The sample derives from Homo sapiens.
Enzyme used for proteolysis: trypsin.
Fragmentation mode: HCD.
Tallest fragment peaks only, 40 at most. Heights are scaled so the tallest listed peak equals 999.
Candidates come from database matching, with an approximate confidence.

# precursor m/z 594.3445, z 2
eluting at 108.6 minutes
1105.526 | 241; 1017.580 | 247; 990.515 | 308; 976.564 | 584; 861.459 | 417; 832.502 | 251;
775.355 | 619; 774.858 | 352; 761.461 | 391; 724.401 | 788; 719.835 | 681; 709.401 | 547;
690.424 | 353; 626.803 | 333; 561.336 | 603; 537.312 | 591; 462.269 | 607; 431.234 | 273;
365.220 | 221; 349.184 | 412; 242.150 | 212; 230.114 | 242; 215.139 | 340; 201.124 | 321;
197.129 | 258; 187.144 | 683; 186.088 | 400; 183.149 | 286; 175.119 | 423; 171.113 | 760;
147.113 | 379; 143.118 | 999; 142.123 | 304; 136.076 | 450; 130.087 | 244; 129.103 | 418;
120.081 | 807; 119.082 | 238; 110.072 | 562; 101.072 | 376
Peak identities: 129.103 is y1-H2O, 130.087 is y1-NH3, 143.118 is a2, 147.113 is y1, 171.113 is b2, 242.150 is b3, 431.234 is internal-AM(ox)LV, 690.424 is y6, 761.461 is y7, 832.502 is y8, 1017.580 is y10
Proposed peptide: AVANAAAM(ox)LVLK - 99%
Formula: C52H94N14O15S | Calculated monoisotopic mass: 1186.6744 Da | Error: +0.1 ppm | Matched intensity: 26% | Bonds covered: 6 of 11 | Source protein: Talin-2 (TLN2, Q9Y4G6) | Location: 677-688 | Measured neutral mass: 1186.674 Da